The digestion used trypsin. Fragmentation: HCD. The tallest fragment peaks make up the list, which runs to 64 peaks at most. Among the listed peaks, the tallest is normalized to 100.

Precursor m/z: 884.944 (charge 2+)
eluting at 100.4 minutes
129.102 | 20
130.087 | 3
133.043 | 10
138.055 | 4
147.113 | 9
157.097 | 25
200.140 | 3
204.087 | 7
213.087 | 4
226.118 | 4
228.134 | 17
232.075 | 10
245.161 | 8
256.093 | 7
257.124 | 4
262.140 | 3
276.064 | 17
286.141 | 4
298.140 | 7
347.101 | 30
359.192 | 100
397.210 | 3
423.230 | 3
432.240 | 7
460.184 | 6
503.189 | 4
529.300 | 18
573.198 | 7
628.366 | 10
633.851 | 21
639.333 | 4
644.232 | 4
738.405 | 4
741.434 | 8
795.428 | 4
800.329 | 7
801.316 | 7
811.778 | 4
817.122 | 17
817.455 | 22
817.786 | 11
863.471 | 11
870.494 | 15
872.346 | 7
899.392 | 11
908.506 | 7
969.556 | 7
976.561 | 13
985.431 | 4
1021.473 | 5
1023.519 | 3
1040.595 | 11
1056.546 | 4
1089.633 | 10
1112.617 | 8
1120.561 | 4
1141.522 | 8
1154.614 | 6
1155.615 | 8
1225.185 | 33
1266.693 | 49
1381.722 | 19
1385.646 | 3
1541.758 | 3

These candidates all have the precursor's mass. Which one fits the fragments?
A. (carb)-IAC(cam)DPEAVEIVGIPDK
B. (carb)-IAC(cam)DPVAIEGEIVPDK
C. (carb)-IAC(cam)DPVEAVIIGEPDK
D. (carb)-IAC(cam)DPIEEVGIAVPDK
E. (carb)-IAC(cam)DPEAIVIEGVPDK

Choice A, (carb)-IAC(cam)DPEAVEIVGIPDK.

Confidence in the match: almost certain
Peak labels: a1 129.102 | y1-NH3 130.087 | Imm-C(cam) 133.043 | y1 147.113 | b1 157.097 | a2 200.140 | internal-DP 213.087 | b2 228.134 | internal-AC(cam) 232.075 | y2 262.140 | internal-C(cam)D 276.064 | internal-PEA 298.140 | internal-AC(cam)D 347.101 | y3 359.192 | internal-PEAV 397.210 | b4 503.189 | y5 529.300 | y6 628.366 | y12^2 633.851 | internal-PEAVEI 639.333 | b7 800.329 | y8 870.494 | b8 899.392 | y9 969.556 | y10 1040.595 | b10 1141.522 | y12 1266.693 | y13 1381.722 | y14 1541.758